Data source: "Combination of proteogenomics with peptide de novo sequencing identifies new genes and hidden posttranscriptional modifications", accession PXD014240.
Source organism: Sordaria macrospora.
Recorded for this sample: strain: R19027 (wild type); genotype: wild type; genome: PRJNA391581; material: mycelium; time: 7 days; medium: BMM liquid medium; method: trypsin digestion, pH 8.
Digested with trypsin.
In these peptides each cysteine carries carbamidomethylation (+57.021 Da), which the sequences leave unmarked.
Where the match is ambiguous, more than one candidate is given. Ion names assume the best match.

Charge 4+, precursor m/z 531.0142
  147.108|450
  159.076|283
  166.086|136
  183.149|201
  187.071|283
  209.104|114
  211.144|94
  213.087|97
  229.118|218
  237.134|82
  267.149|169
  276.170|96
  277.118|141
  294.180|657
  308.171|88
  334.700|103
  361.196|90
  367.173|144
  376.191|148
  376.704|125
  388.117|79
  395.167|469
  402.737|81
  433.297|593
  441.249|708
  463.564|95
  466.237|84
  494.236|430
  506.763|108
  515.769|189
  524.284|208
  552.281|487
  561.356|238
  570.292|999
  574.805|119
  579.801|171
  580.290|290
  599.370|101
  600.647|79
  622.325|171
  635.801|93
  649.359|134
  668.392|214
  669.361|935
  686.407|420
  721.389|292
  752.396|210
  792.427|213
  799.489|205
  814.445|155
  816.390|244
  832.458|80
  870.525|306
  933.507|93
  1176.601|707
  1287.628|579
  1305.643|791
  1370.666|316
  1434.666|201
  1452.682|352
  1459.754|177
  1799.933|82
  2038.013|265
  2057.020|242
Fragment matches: {"y2 +FK": 294.180, "y3 +F": 441.249, "y4 +E": 570.292, "y5 +V": 669.361, "y6 +M(+15.99)": 816.390, "b2 +DA": 187.071, "b4 +AH": 395.167, "b5 +V": 494.236, "b6 +K": 622.325, "b8 +PL": 832.458, "b9 +T": 933.507, "b10++ +N": 524.284, "b11 +E": 1176.601, "b12 +E": 1305.643, "b13 +M(+15.99)": 1452.682, "y2-H2O": 276.170, "y4-H2O": 552.281, "y6-CH4SO": 752.396, "y15-CH4SO": 1799.933, "b10-NH3++": 515.769, "b11-H2O++": 579.801, "b11-NH3++": 580.290, "b12-H2O": 1287.628, "b13-H2O": 1434.666, "a2": 159.076, "a4": 367.173, "a5": 466.237, "int. PL-CO": 183.149, "int. AH": 209.104, "int. PL": 211.144, "int. VE": 229.118, "int. HV": 237.134, "int. EF": 277.118, "int. AHV": 308.171}
Match: DAAHVKPLTNEEM(+15.99)VEFFK [high, 99%]
Modifications: oxidation on M13
Elemental formula: C95H145N23O30S
Cleavages seen: 13 of 17
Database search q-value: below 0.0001
Source protein: Uncharacterized protein (SMACR_12071, A0A8S8ZY69)
Residues: 1111-1128
Measured neutral mass: 2120.028 Da
Order not fixed by the main ion series: D1-A2, A3-H4, P7-L8, F17-K18